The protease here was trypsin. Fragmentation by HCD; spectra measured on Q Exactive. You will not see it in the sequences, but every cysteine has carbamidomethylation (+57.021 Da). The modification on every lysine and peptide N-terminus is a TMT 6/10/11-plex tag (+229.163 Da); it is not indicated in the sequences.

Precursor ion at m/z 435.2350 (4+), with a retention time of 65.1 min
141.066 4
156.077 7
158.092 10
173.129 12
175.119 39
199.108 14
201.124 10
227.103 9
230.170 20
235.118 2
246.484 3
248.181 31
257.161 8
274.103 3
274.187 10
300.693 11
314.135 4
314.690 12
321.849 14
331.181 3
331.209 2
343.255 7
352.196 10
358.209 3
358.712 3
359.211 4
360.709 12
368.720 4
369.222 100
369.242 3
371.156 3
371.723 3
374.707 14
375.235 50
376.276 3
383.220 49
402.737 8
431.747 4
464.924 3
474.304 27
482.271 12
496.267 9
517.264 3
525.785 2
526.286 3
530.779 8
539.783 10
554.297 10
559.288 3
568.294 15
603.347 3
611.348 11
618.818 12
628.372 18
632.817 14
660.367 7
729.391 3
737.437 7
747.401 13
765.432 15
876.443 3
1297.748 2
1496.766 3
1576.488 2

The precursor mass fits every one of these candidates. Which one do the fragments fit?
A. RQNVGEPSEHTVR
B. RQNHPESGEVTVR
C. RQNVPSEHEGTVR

Option B. Tally of matched b and y ions: 5 for A, 18 for B and 5 for C.

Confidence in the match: confident, 99%
Labelled peaks: y1+ (175.12), y2+ (274.19), y3+ (375.24), y4+ (474.30), y5+ (603.35), y6+ (660.37), y7+ (747.40), y8+ (876.44), b3+ (628.37), b3++ (314.69), b4+ (765.43), b4++ (383.22), b5++ (431.75), b6++ (496.27), b6+++ (331.18), b7++ (539.78), b8++ (568.29), b9++ (632.82), y1-NH3+ (158.09), y2-NH3+ (257.16), y3-NH3+ (358.21), y7-H2O+ (729.39), b3-NH3+ (611.35), b4-NH3++ (374.71), b7-H2O++ (530.78), b8-H2O++ (559.29), a4+ (737.44), int. VT-CO (173.13), int. PE-CO (199.11), int. VT (201.12), int. PE (227.10), int. HP (235.12), int. ESG (274.10), int. PES (314.14), int. PESG (371.16), tag ion (230.17)